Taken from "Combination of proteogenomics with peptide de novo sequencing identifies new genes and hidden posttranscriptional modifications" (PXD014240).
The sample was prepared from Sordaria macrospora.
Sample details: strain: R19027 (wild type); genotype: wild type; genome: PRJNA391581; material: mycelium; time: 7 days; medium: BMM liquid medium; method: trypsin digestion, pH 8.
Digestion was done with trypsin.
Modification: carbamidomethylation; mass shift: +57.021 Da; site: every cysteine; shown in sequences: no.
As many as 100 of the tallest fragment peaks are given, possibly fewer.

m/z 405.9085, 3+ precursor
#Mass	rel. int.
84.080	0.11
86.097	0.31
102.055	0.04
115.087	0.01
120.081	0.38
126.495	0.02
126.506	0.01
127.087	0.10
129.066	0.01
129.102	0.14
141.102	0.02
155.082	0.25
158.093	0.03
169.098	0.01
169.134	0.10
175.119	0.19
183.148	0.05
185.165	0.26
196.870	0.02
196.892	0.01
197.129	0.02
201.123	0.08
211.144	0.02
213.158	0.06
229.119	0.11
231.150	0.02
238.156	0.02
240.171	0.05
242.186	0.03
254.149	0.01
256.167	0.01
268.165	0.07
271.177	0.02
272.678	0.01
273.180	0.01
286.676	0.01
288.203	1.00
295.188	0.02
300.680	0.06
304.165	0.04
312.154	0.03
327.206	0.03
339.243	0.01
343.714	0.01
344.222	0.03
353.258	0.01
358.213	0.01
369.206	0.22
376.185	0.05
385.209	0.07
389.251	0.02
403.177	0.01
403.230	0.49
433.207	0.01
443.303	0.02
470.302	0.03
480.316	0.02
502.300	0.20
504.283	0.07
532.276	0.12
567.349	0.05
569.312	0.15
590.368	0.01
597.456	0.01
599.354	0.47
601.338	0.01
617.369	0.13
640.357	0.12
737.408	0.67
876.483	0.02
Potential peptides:
* LKVEFPVDIR (prob. 0.99)
Modified residues: none
Molecular formula: C57H94N14O15
Calculated mass: 1214.7023 Da
Error: +1.1 ppm
Bonds covered: 7 of 9
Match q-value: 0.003
Protein's organism: Sordaria macrospora
Measured neutral mass: 1214.704 Da
Peaks accounted for:
84.080  imm K-NH3
86.097  imm L/I
102.055  imm E
120.081  imm F
158.093  y1-NH3+
169.134  int PV-CO
175.119  y1+
197.129  int PV
201.123  int VE-CO
229.119  int VE
242.186  b2+
271.177  y2-NH3+
288.203  y2+
312.154  int PVD
376.185  int VEF
403.230  y3+
470.302  b4+
502.300  y4+
504.283  int KVEF
599.354  y5+
617.369  b5+